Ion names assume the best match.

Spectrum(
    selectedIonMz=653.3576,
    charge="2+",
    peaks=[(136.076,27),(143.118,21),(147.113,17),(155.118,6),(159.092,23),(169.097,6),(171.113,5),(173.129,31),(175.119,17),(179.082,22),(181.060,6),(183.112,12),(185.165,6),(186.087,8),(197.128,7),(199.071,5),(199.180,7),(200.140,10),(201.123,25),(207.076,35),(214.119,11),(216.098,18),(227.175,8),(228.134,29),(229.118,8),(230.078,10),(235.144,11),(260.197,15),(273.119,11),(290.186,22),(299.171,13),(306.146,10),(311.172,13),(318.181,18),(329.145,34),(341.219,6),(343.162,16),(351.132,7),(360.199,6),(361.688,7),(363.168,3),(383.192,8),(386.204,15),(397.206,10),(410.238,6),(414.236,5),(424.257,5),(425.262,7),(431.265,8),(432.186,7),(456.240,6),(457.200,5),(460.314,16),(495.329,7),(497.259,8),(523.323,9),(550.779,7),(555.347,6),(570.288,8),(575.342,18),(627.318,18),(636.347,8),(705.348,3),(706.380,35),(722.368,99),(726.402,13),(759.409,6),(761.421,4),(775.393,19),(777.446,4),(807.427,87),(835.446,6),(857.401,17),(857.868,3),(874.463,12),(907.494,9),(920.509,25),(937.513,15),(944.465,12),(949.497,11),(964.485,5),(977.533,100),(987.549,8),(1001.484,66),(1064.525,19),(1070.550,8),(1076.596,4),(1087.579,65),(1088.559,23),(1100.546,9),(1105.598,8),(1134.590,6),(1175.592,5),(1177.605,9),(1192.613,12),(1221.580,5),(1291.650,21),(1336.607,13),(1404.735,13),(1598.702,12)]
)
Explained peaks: 147.113 = y1 +K, 260.197 = y2 +L, 460.314 = y4 +SI, 575.342 = y5 +D, 706.380 = y6 +M, 807.427 = y7 +T, 920.509 = y8 +L, 977.533 = y9 +G, 1105.598 = y10 +Q, 201.123 = b2 +LS, 386.204 = b4 +QG, 1087.579 = y10-H2O, 1088.559 = y10-NH3, 1175.592 = y11-NH3, 183.112 = b2-H2O, 311.172 = b3-H2O, 173.129 = a2, 273.119 = internal-SQG, 299.171 = internal-QGL
Proposed sequence: LSQGLTMDSILK
Estimated confidence: very high, 99%
Also possible: none
Modified residues: none | Elemental formula: C56H100N14O19S | Monoisotopic mass: 1304.7010 Da | Precursor error: -0.3 ppm | Bonds covered: 9 of 11 | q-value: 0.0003 | Order taken from the database: L1-S2, S9-I10

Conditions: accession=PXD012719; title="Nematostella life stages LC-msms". The specimen is from Nematostella vectensis. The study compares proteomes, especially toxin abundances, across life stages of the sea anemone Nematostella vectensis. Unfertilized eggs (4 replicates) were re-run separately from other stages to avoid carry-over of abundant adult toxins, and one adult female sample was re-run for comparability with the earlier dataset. Protease: trypsin. The peptides were measured on Q Exactive. Fragment m/z values are singly charged equivalents where a charge could be assigned, and as recorded otherwise.